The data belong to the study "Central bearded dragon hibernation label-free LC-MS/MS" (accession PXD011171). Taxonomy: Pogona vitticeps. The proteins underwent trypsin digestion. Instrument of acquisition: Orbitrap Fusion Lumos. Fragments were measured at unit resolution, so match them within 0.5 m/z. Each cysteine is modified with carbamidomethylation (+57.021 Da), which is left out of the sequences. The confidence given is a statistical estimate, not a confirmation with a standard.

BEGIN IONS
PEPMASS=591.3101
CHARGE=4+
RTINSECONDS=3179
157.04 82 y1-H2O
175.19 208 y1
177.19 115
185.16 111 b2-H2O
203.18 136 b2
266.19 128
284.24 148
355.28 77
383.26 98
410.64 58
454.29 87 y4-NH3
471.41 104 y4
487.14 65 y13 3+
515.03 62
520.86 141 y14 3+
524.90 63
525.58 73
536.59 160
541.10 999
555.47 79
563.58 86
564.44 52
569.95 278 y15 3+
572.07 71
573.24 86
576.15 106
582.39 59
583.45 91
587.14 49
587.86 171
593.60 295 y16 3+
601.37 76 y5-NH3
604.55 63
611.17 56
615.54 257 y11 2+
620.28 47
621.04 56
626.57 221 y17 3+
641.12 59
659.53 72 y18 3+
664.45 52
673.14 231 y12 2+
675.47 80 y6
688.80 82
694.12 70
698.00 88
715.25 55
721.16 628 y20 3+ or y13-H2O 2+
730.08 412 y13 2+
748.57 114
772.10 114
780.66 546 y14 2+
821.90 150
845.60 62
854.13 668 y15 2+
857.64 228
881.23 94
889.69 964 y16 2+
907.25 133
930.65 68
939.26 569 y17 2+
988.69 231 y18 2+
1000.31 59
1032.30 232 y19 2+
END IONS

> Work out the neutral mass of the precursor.
Result 2361.211 Da; calc: (m/z − 1.00728) × 4.

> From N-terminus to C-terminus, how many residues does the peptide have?
Length: 22 residues.

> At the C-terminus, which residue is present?
Arginine, R.

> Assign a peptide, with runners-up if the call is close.
- TTPSVVAFTNDGERLVGM[+15.9949]PAKR: very high, 99%

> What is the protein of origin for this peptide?
Stress-70 protein, mitochondrial (HSPA9, A0A6J0TP95), residues 80 to 101.

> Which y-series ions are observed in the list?
y1, y4, y6, y11, y12, y13, y14, y15, y16, y17, y18 and y19.

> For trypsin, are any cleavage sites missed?
It contains 2, located after R14 and K21.